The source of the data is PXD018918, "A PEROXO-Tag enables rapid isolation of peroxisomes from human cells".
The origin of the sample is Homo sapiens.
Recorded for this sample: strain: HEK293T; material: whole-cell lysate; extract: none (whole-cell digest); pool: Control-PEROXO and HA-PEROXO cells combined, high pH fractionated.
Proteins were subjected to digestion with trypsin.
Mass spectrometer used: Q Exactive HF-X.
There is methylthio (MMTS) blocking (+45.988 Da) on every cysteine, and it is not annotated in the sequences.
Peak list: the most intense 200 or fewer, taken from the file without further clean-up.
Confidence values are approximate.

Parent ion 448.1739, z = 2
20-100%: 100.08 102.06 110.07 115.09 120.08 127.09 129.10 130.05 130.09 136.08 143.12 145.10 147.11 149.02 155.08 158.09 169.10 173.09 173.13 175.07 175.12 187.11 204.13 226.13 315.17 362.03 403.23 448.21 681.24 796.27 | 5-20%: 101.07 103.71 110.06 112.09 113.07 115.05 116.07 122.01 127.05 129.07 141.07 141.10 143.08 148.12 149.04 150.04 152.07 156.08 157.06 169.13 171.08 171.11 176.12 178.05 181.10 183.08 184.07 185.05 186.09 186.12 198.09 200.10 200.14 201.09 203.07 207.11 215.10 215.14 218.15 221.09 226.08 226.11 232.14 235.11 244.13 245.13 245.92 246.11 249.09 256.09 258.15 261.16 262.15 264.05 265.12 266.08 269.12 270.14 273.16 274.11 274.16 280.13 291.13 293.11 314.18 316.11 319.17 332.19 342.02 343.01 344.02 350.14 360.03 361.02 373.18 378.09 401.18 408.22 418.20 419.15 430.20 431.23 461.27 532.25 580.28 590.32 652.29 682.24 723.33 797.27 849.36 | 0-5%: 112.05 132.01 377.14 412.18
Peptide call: VDCNNER - good, 90%
Modifications: only the fixed ones
Formula: C32H54N12O14S2
Precursor error: +1.0 ppm
Explained intensity: 16%
Species: Homo sapiens
Observed mass: 894.333 Da
Order not fixed by the main ion series: N5-E6
Peak identities: 175.12 is y1, 418.20 is y3, 532.25 is y4, 681.24 is y5, 796.27 is y6, 215.10 is b2, 158.09 is y1-NH3, 401.18 is y3-NH3, 187.11 is a2, 102.06 is immonium E, 112.09 is immonium R-NH3, 176.12 is y1 13C, 682.24 is y5 13C, 797.27 is y6 13C